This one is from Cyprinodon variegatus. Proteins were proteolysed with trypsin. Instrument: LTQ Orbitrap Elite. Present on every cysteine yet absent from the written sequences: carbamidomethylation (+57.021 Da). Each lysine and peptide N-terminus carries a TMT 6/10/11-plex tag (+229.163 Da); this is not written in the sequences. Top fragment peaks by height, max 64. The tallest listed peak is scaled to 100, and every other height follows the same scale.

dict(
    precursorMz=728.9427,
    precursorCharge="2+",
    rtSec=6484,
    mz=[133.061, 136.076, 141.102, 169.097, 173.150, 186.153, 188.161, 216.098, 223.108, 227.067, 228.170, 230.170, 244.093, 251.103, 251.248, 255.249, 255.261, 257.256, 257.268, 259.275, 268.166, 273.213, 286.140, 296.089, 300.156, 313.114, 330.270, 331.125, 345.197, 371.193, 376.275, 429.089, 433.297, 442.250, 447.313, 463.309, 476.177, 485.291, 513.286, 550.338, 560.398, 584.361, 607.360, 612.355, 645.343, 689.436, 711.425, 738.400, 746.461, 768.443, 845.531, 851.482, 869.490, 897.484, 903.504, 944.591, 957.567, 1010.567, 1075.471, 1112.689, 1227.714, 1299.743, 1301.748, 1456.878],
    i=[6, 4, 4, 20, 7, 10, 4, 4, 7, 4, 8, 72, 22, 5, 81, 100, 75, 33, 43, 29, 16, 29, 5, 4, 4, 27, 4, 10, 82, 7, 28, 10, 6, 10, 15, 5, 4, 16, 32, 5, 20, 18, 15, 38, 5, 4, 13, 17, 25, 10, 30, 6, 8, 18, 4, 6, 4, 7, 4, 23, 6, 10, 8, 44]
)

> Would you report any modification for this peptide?
None.

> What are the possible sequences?
DPAVVGELAK [0.99]

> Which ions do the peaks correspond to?
376.275 → y1
447.313 → y2
560.398 → y3
689.436 → y4
746.461 → y5
845.531 → y6
944.591 → y7
1112.689 → y9
345.197 → b1
442.250 → b2
513.286 → b3
612.355 → b4
711.425 → b5
768.443 → b6
897.484 → b7
1010.567 → b8
485.291 → a3
584.361 → a4
869.490 → a7
1456.878 → parent
268.166 → PAV internal
286.140 → VGE internal
300.156 → GEL internal
371.193 → GELA internal
230.170 → cleaved tag

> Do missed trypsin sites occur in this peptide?
There are none.